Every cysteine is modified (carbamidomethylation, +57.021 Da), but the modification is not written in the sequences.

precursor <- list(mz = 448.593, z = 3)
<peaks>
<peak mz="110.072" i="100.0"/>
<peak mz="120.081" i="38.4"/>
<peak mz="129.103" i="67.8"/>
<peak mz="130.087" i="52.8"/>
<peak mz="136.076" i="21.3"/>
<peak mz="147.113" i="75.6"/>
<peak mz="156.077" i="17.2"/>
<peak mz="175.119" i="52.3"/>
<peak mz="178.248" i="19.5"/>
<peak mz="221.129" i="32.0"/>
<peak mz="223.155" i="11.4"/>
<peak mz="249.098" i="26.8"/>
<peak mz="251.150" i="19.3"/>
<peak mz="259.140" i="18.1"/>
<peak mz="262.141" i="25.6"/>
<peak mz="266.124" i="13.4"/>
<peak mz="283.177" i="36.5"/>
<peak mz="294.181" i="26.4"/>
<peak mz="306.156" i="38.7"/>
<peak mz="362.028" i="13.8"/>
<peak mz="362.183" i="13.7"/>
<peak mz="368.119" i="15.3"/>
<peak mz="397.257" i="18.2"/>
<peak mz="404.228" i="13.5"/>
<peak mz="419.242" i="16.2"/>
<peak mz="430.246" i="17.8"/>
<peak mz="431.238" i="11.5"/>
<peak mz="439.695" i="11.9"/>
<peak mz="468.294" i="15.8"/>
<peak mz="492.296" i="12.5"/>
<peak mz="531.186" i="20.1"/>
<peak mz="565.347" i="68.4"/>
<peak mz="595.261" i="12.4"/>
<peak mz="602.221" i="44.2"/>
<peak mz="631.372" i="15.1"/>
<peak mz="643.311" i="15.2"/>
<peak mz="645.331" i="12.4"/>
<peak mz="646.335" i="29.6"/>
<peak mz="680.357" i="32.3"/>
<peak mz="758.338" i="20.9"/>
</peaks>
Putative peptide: IIHQMGVPAHIK
Reliability: 0.99
Calculated mass: 1342.7544 Da
Measured neutral mass: 1342.757 Da
Order not fixed by the main ion series: I1-Q4, M5-G6, H10-I11
Marked peaks:
147.113	y1
397.257	y3
468.294	y4
565.347	y5
283.177	y5^2
492.296	b4
680.357	b6
129.103	y1-H2O
130.087	y1-NH3
306.156	internal-PAH
419.242	internal-PAHI
110.072	imm(H)

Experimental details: Organism(s): Moorella thermoacetica ATCC 39073. The peptides result from digestion with trypsin. The spectra come from Orbitrap Fusion Lumos, and fragmentation was by HCD.